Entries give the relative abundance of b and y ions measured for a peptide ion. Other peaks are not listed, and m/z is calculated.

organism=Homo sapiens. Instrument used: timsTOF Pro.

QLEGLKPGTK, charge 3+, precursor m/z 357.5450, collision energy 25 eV
248.160:0.461 y2
350.721:0.533 y7²⁺
402.235:1.000 y4
530.330:0.236 y5
541.298:0.324 b5
700.435:0.467 y7
829.478:0.412 y8

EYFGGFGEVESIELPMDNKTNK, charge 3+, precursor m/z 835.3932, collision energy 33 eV
440.182:1.000 b3
758.314:0.204 b7
759.877:0.561 y13²⁺
809.411:0.918 y14²⁺
850.409:0.265 y7
887.357:0.326 b8
902.443:0.908 y16²⁺
947.461:0.541 y8
1004.488:0.490 y18²⁺
1032.999:0.571 y19²⁺
1106.533:0.867 y20²⁺
1179.533:0.092 b21²⁺
1188.065:0.796 y21²⁺
1302.672:0.092 y11

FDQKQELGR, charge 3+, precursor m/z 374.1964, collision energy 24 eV
232.140:0.381 y2
345.224:0.568 y3
365.714:0.878 y6²⁺
391.161:0.540 b3
429.743:0.863 y7²⁺
474.267:1.000 y4
487.257:0.194 y8²⁺
519.256:0.460 b4
602.326:0.784 y5
647.315:0.417 b5
730.421:0.511 y6
776.357:0.345 b6
858.479:0.503 y7

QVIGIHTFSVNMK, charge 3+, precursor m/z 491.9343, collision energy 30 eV
392.196:0.708 y3
398.240:0.708 b4
482.239:0.599 y8²⁺
491.265:0.362 y4
492.269:0.575 b9²⁺
567.292:0.819 y10²⁺
578.297:0.716 y5
623.834:1.000 y11²⁺
725.365:0.197 y6
826.413:0.157 y7

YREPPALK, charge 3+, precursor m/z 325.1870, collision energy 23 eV
260.197:0.442 y2
320.172:1.000 b2
331.234:0.566 y3
428.287:0.752 y4
449.214:0.850 b3
525.340:0.655 y5
546.267:0.779 b4
714.357:0.221 b6

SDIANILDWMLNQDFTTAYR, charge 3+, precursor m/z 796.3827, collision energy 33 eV
501.238:0.598 y8²⁺
611.315:0.477 y5
758.383:0.533 y6
842.425:1.000 b8
873.410:0.448 y7
1000.980:0.580 y16²⁺
1028.505:0.430 b9

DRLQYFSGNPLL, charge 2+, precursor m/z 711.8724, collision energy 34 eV
272.135:0.500 b2
342.239:0.673 y3
513.278:0.624 b4
513.303:0.629 y5
676.341:0.574 b5
747.404:0.568 y7
823.410:0.475 b6
910.442:0.438 b7
910.467:0.123 y8
967.463:0.346 b8
1038.526:0.506 y9
1081.506:1.000 b9

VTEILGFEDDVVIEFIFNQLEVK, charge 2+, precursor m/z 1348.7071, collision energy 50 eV
488.308:1.000 y4
556.334:0.432 b5
613.356:0.216 b6
616.366:0.729 y5
730.409:0.487 y6
760.424:0.577 b7
877.478:0.081 y7
889.467:0.729 b8
990.562:0.514 y8
1137.630:0.640 y9
1266.673:0.694 y10
1379.757:0.676 y11
1430.741:0.450 b13

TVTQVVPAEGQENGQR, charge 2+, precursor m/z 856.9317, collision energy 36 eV
430.230:1.000 b4
529.298:0.875 b5
603.284:0.759 y5
628.366:0.768 b6
731.343:0.447 y6
788.365:0.884 y7
917.407:0.089 y8
1085.497:0.447 y10
1283.634:0.581 y12

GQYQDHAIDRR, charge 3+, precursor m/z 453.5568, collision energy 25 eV
331.220:0.841 y2
384.217:0.894 y6²⁺
441.731:0.576 y7²⁺
505.760:0.826 y8²⁺
587.292:1.000 y9²⁺

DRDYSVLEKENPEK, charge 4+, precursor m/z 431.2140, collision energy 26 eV
272.135:0.706 b2
276.155:0.333 y2
373.208:0.271 y3
387.162:0.620 b3
437.219:0.752 y7²⁺
487.251:0.814 y4
493.761:1.000 y8²⁺
550.226:0.612 b4
616.294:0.411 y5
637.258:0.388 b5
736.326:0.395 b6
744.389:0.504 y6
873.431:0.574 y7

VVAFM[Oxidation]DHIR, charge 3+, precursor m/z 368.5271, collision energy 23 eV
288.203:1.000 y2
425.262:0.729 y3
453.219:0.875 y7²⁺
540.289:0.656 y4
687.324:0.229 y5
834.393:0.406 y6